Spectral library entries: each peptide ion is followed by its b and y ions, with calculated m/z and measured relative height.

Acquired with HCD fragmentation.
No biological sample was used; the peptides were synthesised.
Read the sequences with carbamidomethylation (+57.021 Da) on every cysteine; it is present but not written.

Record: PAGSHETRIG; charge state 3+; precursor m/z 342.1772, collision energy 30
	(169.097, 700) b2
	(189.123, 400) y2
	(225.608, 800) b5^2+
	(226.119, 300) b3
	(290.130, 400) b6^2+
	(313.151, 200) b4
	(345.224, 700) y3
	(356.690, 8100) y6^2+
	(400.206, 2300) y7^2+
	(428.717, 3200) y8^2+
	(446.272, 6401) y4
	(450.210, 300) b5
	(464.236, 4899) y9^2+
	(575.315, 9999) y5
	(712.374, 1800) y6
	(799.406, 400) y7
	(856.427, 500) y8

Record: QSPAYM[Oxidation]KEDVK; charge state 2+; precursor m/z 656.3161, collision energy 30
	(147.113, 2099) y1
	(216.098, 2099) b2
	(246.181, 6601) y2
	(361.208, 500) y3
	(464.726, 500) y7^2+
	(490.251, 500) y4
	(548.771, 9999) y9^2+
	(592.287, 1300) y10^2+
	(618.346, 900) y5
	(765.381, 1200) y6
	(928.444, 1600) y7
	(951.424, 300) b8
	(999.482, 600) y8
	(1066.451, 800) b9
	(1096.534, 5800) y9
	(1165.519, 400) b10
	(1183.566, 300) y10

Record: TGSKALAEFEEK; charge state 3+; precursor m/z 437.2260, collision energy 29
	(147.113, 3401) y1
	(159.076, 2800) b2
	(246.108, 100) b3
	(276.155, 5800) y2
	(276.637, 1300) y4^2+
	(279.666, 400) b6^2+
	(315.184, 500) b7^2+
	(374.203, 900) b4
	(379.706, 100) b8^2+
	(405.198, 2500) y3
	(445.241, 2300) b5
	(532.785, 1600) y9^2+
	(552.266, 9999) y4
	(558.325, 3501) b6
	(576.301, 1500) y10^2+
	(604.812, 5097) y11^2+
	(629.362, 3100) b7
	(681.309, 6298) y5
	(752.346, 6298) y6
	(758.404, 1400) b8
	(865.430, 3000) y7
	(905.473, 200) b9
	(936.467, 4799) y8

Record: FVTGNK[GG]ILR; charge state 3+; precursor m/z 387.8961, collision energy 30
	(175.119, 6401) y1
	(247.144, 3000) b2
	(288.203, 9999) y2
	(322.216, 700) y4^2+
	(348.192, 300) b3
	(379.238, 2400) y5^2+
	(401.287, 7997) y3
	(407.748, 1300) y6^2+
	(458.272, 2500) y7^2+
	(507.806, 200) y8^2+
	(519.256, 200) b5
	(643.425, 2700) y4
	(757.468, 3000) y5
	(761.394, 100) b6
	(814.489, 3601) y6
	(915.537, 1000) y7

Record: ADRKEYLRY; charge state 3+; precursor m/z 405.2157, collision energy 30
	(182.081, 600) y1
	(187.071, 700) b2
	(236.137, 600) b4^2+
	(300.659, 4099) b5^2+
	(307.668, 600) y4^2+
	(338.182, 3401) y2
	(382.190, 1000) b6^2+
	(436.237, 300) y6^2+
	(438.732, 200) b7^2+
	(451.266, 9398) y3
	(471.267, 2900) b4
	(514.288, 3200) y7^2+
	(516.783, 400) b8^2+
	(571.801, 9999) y8^2+
	(600.310, 1300) b5
	(614.330, 7699) y4
	(743.372, 1500) y5
	(763.373, 200) b6
	(871.467, 300) y6

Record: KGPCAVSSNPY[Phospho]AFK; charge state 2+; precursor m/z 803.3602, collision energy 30
	(147.113, 3300) y1
	(294.181, 5097) y2
	(365.218, 3200) y3
	(451.213, 700) b9^2+
	(499.740, 700) b10^2+
	(514.244, 600) b5
	(608.248, 1200) y4
	(613.313, 3300) b6
	(656.773, 800) b12^2+
	(705.301, 8398) y5
	(710.802, 7001) y12^2+
	(739.313, 2500) y13^2+
	(787.377, 700) b8
	(819.344, 2099) y6
	(901.420, 9999) b9
	(906.376, 1700) y7
	(993.408, 8500) y8
	(1092.476, 4399) y9
	(1163.513, 3601) y10
	(1241.502, 700) b11
	(1312.539, 3798) b12
	(1323.544, 600) y11
	(1459.608, 1899) b13
	(1477.618, 2900) y13